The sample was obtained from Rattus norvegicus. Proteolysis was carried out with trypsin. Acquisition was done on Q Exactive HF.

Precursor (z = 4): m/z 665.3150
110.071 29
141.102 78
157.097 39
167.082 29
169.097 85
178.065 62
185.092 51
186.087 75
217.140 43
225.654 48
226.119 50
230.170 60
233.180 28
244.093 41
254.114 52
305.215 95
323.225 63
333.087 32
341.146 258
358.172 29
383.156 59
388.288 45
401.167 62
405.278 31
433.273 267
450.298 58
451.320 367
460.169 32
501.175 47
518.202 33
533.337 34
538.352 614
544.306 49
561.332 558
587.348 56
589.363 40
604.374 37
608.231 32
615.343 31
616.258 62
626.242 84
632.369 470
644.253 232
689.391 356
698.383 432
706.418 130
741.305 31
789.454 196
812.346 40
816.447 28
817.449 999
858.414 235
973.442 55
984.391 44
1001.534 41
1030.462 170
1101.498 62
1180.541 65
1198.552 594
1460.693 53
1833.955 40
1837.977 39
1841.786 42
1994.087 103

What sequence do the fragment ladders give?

From precursor m/z 665.3150 and charge 4+, the neutral mass comes to 2657.231 Da.

y series, C-terminal residue first, counted from water plus a proton (19.018):
y1 451.320: +432.302 = K(+304.21)
y2 538.352: +87.032 = S
y3 698.383: +160.031 = C(+57.02)
y4 858.414: +160.031 = C(+57.02)
y5 973.442: +115.028 = D
y6 1030.462: +57.020 = G
y7 1101.498: +71.036 = A
y8 1198.552: +97.054 = P
y ion 1841.786: +643.234 = an unread stretch
Spacing between the final y ion and MH+: 816.45 = an unread stretch

Stepping through the b ions from the N-terminus, beginning from a proton (1.007):
b1 433.273: +432.266 = Q with the terminal +304.21
b2 561.332: +128.059 = Q
b3 632.369: +71.037 = A
b4 689.391: +57.022 = G
b5 817.449: +128.058 = Q
b7 1001.534: +184.085 = a gap, perhaps P + S
b ion 1460.693: +459.159 = an unread stretch

Reading, N- to C-terminus: [+304.2071]-QQAGQ[gap 184.085][gap 459.159]PAGDC[+57.0215]C[+57.0215]SK[+304.2071] (unresolved stretches are given as masses).

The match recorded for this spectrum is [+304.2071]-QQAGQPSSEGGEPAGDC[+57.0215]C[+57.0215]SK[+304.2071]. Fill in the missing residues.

PS weighs 184.085, for the gap of 184.085.
SEGGE weighs 459.160, for the gap of 459.159.
Calculated mass 2657.231 Da; observed 2657.231 Da.

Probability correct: 99%
Peak identities: y1 at 451.320; y2 at 538.352; y3 at 698.383; y4 at 858.414; y5 at 973.442; y6 at 1030.462; y7 at 1101.498; y8 at 1198.552; y15 at 1841.786; b1 at 433.273; b2 at 561.332; b3 at 632.369; b4 at 689.391; b5 at 817.449; b7 at 1001.534; b12 at 1460.693; y8-H2O at 1180.541; b2-NH3 at 544.306; b3-NH3 at 615.343; a1 at 405.278; a2 at 533.337; a3 at 604.374; a5 at 789.454; internal PA-CO at 141.102; internal PS-CO at 157.097; internal PS-H2O at 167.082; internal PA at 169.097; internal PS at 185.092; internal GQ at 186.087; internal QP at 226.119; internal EGG at 244.093; internal GDC[+57.0215] at 333.087; internal GGEP at 341.146; internal PSSE at 401.167; internal PAGDC[+57.0215] at 501.175; intact tag at 305.215